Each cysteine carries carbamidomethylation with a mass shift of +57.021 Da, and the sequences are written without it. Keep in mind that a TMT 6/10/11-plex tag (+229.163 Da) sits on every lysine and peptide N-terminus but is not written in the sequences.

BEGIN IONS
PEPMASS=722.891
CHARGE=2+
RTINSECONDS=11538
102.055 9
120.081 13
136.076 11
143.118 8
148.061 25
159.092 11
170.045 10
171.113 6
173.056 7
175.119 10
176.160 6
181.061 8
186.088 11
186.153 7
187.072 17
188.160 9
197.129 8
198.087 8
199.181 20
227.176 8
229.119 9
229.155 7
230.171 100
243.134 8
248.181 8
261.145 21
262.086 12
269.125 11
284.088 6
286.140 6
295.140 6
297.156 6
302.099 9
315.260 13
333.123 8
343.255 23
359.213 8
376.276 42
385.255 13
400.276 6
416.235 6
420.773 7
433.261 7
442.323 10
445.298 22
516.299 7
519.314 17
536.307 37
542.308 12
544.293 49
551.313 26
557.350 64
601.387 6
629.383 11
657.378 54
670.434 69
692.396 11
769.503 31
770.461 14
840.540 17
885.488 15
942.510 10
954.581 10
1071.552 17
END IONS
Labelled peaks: 102.055: imm. E | 148.061: y1 | 230.171: tag ion | 243.134: y2-H2O | 261.145: y2 | 284.088: int(DGE-H2O) | 286.140: int(LDG) | 302.099: int(DGE) | 359.213: b1 | 416.235: b2 | 516.299: a3 | 544.293: b3 | 629.383: a4 | 657.378: b4 | 770.461: b5 | 885.488: b6 | 942.510: b7 | 1071.552: b8
Suggested sequence: EGQLLDGELLE, firm
Calculated mass: 1443.7660 Da
Precursor neutral mass: 1443.767 Da

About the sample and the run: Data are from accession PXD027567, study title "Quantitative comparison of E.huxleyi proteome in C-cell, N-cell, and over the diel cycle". Sample source (organism): Emiliania huxleyi. Digested with trypsin. Instrument: Q Exactive HF (fragmentation by HCD).